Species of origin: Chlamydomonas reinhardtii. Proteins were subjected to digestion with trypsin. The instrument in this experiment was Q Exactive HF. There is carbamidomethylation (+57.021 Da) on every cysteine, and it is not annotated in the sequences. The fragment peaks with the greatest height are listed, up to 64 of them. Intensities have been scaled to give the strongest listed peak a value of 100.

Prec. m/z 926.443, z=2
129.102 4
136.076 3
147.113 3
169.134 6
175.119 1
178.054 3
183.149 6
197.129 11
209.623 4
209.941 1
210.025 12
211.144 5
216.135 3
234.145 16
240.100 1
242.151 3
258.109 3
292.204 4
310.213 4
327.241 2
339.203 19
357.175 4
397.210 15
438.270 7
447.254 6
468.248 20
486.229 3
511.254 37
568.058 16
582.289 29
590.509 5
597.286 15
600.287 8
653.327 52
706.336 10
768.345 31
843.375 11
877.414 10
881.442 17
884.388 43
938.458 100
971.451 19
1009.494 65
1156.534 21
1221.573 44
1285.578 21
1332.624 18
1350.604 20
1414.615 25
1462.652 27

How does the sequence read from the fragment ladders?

Given a precursor m/z of 926.443 and a charge of 2+, the neutral mass equals 1850.871 Da.

Series: y; read from: C-terminus; start: water plus a proton (19.018):
y1 147.113: +128.095 = K
y2 234.145: +87.032 = S
y3 397.210: +163.065 = Y
y4 511.254: +114.044 = N
y5 582.289: +71.035 = A
y6 653.327: +71.038 = A
y7 768.345: +115.018 = D
y8 881.442: +113.097 = L/I
y9 938.458: +57.016 = G
y10 1009.494: +71.036 = A
y11 1156.534: +147.040 = M(+15.99)
y12 1285.578: +129.044 = E
y13 1414.615: +129.037 = E
Going from the last y ion to the whole peptide (MH+): 437.26 = a gap (residues unknown)

b series, N-terminal residue first, counted from a proton (1.007):
b2 197.129: +196.122 = a gap, perhaps P + V
b3 310.213: +113.084 = L/I
b4 438.270: +128.057 = Q
b? 971.451: +533.181 = a gap (residues unknown)

Sequence with mass gaps: <196.122>LQEEM[Oxidation]AGLDAANYSK. Each L may be isoleucine.

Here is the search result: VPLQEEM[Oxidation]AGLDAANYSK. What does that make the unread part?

- VP: calculated 196.121, observed 196.122
Peptide mass: 1850.872 Da (calculated).

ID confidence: 99%
Annotation: 129.102 [y(1)-H2O+]; 136.076 [imm. Y]; 147.113 [y(1)+]; 169.134 [a(2)+]; 183.149 [internal PL-CO]; 197.129 [b(2)+]; 211.144 [internal PL]; 216.135 [y(2)-H2O+]; 234.145 [y(2)+]; 240.100 [internal QE-H2O]; 242.151 [internal LQ]; 258.109 [internal QE]; 292.204 [b(3)-H2O+]; 310.213 [b(3)+]; 339.203 [internal PLQ]; 357.175 [internal AGLD]; 397.210 [y(3)+]; 438.270 [b(4)+]; 468.248 [internal PLQE]; 511.254 [y(4)+]; 582.289 [y(5)+]; 597.286 [internal PLQEE]; 653.327 [y(6)+]; 768.345 [y(7)+]; 881.442 [y(8)+]; 938.458 [y(9)+]; 971.451 [b(9)+]; 1009.494 [y(10)+]; 1156.534 [y(11)+]; 1221.573 [y(12)-CH4SO+]; 1285.578 [y(12)+]; 1414.615 [y(13)+]